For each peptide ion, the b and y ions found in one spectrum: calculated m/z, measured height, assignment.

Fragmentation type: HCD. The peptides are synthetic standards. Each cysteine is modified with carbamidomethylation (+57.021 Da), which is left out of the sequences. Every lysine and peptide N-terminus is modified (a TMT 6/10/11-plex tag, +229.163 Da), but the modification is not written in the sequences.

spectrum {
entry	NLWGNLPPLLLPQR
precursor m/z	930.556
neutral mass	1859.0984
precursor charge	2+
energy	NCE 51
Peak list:
1) 175.119;0.240 [y(1)]
2) 303.178;0.030 [y(2)]
3) 344.213;1.000 [b(1)]
4) 400.230;0.140 [y(3)]
5) 457.297;0.350 [b(2)]
6) 513.314;0.040 [y(4)]
7) 626.398;0.020 [y(5)]
8) 643.377;0.120 [b(3)]
9) 700.398;0.160 [b(4)]
10) 814.441;0.330 [b(5)]
11) 836.535;0.020 [y(7)]
12) 927.525;0.060 [b(6)]
13) 933.588;0.040 [y(8)]
}

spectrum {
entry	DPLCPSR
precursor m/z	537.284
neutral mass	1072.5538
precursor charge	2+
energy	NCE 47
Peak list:
1) 175.119;0.950 [y(1)]
2) 262.151;0.030 [y(2)]
3) 345.197;0.780 [b(1)]
4) 359.204;0.190 [y(3)]
5) 365.189;0.020 [y(6)²⁺]
6) 442.250;0.250 [b(2)]
7) 519.234;0.090 [y(4)]
8) 555.334;0.310 [b(3)]
9) 632.318;0.040 [y(5)]
10) 715.365;0.090 [b(4)]
11) 729.371;1.000 [y(6)]
}

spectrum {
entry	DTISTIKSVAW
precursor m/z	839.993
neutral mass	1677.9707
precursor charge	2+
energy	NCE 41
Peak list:
1) 205.097;0.110 [y(1)]
2) 276.134;0.060 [y(2)]
3) 345.197;0.960 [b(1)]
4) 446.245;1.000 [b(2)]
5) 559.329;0.670 [b(3)]
6) 609.379;0.760 [b(7)²⁺]
7) 646.361;0.680 [b(4)]
8) 652.895;0.920 [b(8)²⁺]
9) 702.429;0.360 [b(9)²⁺]
10) 737.948;0.140 [b(10)²⁺]
11) 747.409;0.960 [b(5)]
12) 819.493;0.340 [y(5)]
13) 860.493;0.460 [b(6)]
14) 932.577;0.130 [y(6)]
15) 1033.624;0.090 [y(7)]
16) 1120.656;0.180 [y(8)]
17) 1217.751;0.060 [b(7)]
18) 1233.740;0.050 [y(9)]
19) 1334.788;0.060 [y(10)]
}

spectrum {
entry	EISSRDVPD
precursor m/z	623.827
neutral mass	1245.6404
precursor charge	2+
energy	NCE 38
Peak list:
1) 231.098;0.600 [y(2)]
2) 330.166;0.020 [y(3)]
3) 359.213;0.190 [b(1)]
4) 401.735;0.090 [b(5)²⁺]
5) 459.248;1.000 [b(6)²⁺]
6) 472.297;0.090 [b(2)]
7) 508.782;0.170 [b(7)²⁺]
8) 557.309;0.090 [b(8)²⁺]
9) 559.329;0.070 [b(3)]
10) 601.294;0.010 [y(5)]
11) 646.361;0.050 [b(4)]
12) 688.326;0.020 [y(6)]
13) 775.358;0.050 [y(7)]
14) 888.442;0.090 [y(8)]
15) 917.489;0.020 [b(6)]
16) 1016.557;0.010 [b(7)]
}

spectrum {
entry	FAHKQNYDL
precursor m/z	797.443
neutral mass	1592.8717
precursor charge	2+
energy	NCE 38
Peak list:
1) 377.239;0.510 [b(1)]
2) 448.276;0.470 [b(2)]
3) 471.800;0.420 [b(4)²⁺]
4) 535.829;0.280 [b(5)²⁺]
5) 585.335;0.260 [b(3)]
6) 592.851;0.470 [b(6)²⁺]
7) 674.382;0.190 [b(7)²⁺]
8) 731.896;1.000 [b(8)²⁺]
9) 1009.552;0.280 [y(6)]
10) 1146.610;0.180 [y(7)]
11) 1217.648;0.170 [y(8)]
}

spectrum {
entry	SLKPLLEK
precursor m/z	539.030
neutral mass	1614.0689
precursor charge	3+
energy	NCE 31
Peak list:
1) 317.202;0.100 [b(1)]
2) 376.276;0.210 [y(1)]
3) 394.276;1.000 [b(3)²⁺]
4) 414.773;0.070 [y(5)²⁺]
5) 430.286;0.070 [b(2)]
6) 442.802;0.040 [b(4)²⁺]
7) 499.344;0.290 [b(5)²⁺]
8) 505.318;0.260 [y(2)]
9) 555.886;0.280 [b(6)²⁺]
10) 593.402;0.180 [y(6)²⁺]
11) 618.402;0.250 [y(3)]
12) 620.407;0.250 [b(7)²⁺]
13) 649.944;0.170 [y(7)²⁺]
14) 731.486;0.750 [y(4)]
15) 787.544;0.090 [b(3)]
16) 828.539;0.720 [y(5)]
}

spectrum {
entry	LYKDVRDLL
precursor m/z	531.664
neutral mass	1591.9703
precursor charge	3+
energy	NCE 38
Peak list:
1) 132.102;0.040 [y(1)]
2) 245.186;0.010 [y(2)]
3) 343.254;0.060 [b(1)]
4) 432.291;0.040 [b(3)²⁺]
5) 489.805;1.000 [b(4)²⁺]
6) 506.318;0.010 [b(2)]
7) 516.314;0.010 [y(4)]
8) 539.339;0.080 [b(5)²⁺]
9) 544.337;0.010 [y(7)²⁺]
10) 615.382;0.430 [y(5)]
11) 617.390;0.020 [b(6)²⁺]
12) 625.869;0.060 [y(8)²⁺]
}

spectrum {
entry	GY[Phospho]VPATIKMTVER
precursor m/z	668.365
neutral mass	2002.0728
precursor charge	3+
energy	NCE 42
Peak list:
1) 175.119;1.000 [y(1)]
2) 287.192;0.190 [b(1)]
3) 304.162;0.090 [y(2)]
4) 403.230;0.090 [y(3)]
5) 496.792;0.040 [y(6)²⁺]
6) 504.278;0.080 [y(4)]
7) 530.221;0.360 [b(2)]
8) 553.334;0.060 [y(7)²⁺]
9) 603.858;0.080 [y(8)²⁺]
10) 629.290;0.560 [b(3)]
11) 635.318;0.110 [y(5)]
12) 639.376;0.020 [y(9)²⁺]
13) 684.888;0.090 [b(8)²⁺]
14) 687.902;0.240 [y(10)²⁺]
15) 726.343;0.030 [b(4)]
16) 737.437;0.040 [y(11)²⁺]
17) 750.409;0.040 [b(9)²⁺]
18) 797.380;0.100 [b(5)]
19) 850.467;0.020 [b(11)²⁺]
20) 914.988;0.080 [b(12)²⁺]
21) 992.576;0.040 [y(6)]
22) 1206.708;0.020 [y(8)]
23) 1374.798;0.060 [y(10)]
}

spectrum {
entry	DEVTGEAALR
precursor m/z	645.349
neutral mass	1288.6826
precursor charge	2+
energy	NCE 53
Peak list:
1) 175.119;1.000 [y(1)]
2) 288.203;0.100 [y(2)]
3) 345.197;0.730 [b(1)]
4) 359.240;0.050 [y(3)]
5) 430.277;0.240 [y(4)]
6) 474.240;0.980 [b(2)]
7) 559.320;0.020 [y(5)]
8) 573.308;0.340 [b(3)]
9) 616.341;0.040 [y(6)]
10) 674.356;0.170 [b(4)]
11) 717.389;0.030 [y(7)]
12) 731.377;0.320 [b(5)]
13) 860.420;0.270 [b(6)]
14) 931.457;0.040 [b(7)]
15) 945.500;0.040 [y(9)]
}

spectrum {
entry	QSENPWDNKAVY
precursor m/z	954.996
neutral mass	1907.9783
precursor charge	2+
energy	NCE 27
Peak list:
1) 358.229;0.130 [b(1)]
2) 445.261;0.050 [b(2)]
3) 574.303;0.170 [b(3)]
4) 688.346;0.300 [b(4)]
5) 709.445;0.050 [y(4)]
6) 779.407;0.270 [b(9)²⁺]
7) 785.399;0.030 [b(5)]
8) 814.925;0.530 [b(10)²⁺]
9) 823.488;0.480 [y(5)]
10) 864.459;1.000 [b(11)²⁺]
11) 938.514;0.090 [y(6)]
12) 971.478;0.060 [b(6)]
13) 1086.505;0.500 [b(7)]
14) 1124.594;0.040 [y(7)]
15) 1200.548;0.040 [b(8)]
16) 1221.646;0.280 [y(8)]
17) 1335.689;0.130 [y(9)]
18) 1464.732;0.040 [y(10)]
19) 1551.764;0.130 [y(11)]
}